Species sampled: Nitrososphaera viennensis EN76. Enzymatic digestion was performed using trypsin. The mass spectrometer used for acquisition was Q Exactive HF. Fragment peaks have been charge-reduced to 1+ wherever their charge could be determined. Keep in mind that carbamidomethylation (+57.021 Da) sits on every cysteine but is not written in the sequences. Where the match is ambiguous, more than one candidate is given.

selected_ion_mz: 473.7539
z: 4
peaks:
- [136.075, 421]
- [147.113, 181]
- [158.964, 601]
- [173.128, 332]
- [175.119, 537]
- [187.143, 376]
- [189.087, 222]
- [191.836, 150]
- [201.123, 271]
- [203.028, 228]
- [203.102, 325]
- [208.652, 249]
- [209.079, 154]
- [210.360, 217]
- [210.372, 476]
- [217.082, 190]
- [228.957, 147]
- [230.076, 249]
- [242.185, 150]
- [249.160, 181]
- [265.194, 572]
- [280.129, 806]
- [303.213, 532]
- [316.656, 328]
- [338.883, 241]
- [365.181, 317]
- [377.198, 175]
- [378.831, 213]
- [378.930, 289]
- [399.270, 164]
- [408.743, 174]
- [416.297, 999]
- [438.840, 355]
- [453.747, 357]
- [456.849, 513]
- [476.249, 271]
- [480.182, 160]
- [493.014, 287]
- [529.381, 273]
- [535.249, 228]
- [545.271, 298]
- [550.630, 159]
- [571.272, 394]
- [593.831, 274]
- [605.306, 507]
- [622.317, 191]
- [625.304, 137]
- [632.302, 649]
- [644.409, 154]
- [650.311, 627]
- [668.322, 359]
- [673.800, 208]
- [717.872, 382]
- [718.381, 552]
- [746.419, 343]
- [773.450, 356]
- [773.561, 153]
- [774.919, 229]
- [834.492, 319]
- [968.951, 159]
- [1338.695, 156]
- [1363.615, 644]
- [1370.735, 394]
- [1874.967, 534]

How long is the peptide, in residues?
The peptide is 15 residues long.

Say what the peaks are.
175.119: y1 +R, 303.213: y2 +K, 416.297: y3 +L, 208.652: y3++, 529.381: y4 +I, 265.194: y4++, 644.409: y5 +D, 773.450: y6 +E, 593.831: y9++ +HYL, 717.872: y11++ +M(ox)T, 1363.615: b11, 399.270: y3-NH3, 1370.735: y11-CH4SO, 673.800: b11-NH3++, 136.075: immonium Y

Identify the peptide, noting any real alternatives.
KDTLM(ox)THYLEDILKR (99%)